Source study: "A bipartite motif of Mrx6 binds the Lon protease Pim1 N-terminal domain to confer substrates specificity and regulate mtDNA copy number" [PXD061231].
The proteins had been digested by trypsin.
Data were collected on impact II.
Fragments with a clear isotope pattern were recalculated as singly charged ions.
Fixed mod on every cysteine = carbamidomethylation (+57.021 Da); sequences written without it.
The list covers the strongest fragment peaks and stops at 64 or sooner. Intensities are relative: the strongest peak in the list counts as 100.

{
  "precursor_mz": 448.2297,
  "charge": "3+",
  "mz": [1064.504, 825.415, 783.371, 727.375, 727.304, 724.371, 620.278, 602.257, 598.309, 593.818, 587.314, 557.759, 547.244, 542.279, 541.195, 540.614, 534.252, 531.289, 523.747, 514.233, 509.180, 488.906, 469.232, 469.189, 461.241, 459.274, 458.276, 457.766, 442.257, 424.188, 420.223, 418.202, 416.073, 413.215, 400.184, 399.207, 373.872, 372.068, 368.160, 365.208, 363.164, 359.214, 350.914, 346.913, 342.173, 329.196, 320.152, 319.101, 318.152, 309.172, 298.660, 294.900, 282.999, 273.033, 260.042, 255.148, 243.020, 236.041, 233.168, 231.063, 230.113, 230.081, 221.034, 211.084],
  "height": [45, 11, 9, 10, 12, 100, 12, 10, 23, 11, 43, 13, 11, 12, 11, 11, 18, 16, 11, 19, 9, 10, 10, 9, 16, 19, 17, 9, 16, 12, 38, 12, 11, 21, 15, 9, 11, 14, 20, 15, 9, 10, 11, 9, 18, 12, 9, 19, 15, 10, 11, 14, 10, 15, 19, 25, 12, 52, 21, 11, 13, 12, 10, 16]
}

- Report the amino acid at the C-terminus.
  That is arginine (R).

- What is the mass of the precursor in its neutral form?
  Taking the proton mass 1.00728 off the m/z and then multiplying by 3 gives 1341.667 Da.

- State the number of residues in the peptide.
  It contains 11 residues.

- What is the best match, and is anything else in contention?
  FLQETHEVSPR (0.99)

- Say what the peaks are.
  233.168 a2, 255.148 y2-17, 342.173 y3-17, 399.207 y10(3+), 413.215 y7(2+), 458.276 y4, 469.232 y8-17(2+), 587.314 y5, 598.309 y10(2+), 724.371 y6, 825.415 y7, 1064.504 y9-18